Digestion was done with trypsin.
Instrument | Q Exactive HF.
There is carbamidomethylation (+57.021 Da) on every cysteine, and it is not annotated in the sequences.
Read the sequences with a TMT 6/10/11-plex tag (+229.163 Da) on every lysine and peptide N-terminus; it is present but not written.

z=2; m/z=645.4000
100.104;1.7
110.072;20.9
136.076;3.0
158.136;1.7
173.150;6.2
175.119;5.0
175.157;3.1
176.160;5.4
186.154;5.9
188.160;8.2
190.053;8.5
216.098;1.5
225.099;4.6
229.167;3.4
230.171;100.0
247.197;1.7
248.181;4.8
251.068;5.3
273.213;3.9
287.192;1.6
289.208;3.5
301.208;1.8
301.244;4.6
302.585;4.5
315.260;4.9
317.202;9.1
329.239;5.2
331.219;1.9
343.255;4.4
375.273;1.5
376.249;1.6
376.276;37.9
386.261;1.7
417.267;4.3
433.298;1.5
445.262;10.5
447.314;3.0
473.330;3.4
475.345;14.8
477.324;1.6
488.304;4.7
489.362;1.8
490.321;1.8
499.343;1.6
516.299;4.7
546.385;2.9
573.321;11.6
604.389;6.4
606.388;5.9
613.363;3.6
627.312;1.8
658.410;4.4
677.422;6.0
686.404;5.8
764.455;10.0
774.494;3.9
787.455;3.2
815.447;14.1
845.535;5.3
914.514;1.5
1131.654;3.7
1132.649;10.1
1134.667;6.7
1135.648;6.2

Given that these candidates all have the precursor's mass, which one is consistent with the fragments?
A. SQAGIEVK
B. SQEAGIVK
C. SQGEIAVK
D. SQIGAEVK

A fits best. b and y ions matched: 12 for A, 7 for B, 8 for C and 9 for D.

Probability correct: 99%
Interpreted peaks: 230.171: intact tag; 289.208: a1; 317.202: b1; 376.276: y1; 417.267: a2; 445.262: b2; 475.345: y2; 488.304: a3; 516.299: b3; 573.321: b4; 604.389: y3; 658.410: a5; 686.404: b5; 774.494: y5; 787.455: a6; 815.447: b6; 845.535: y6; 914.514: b7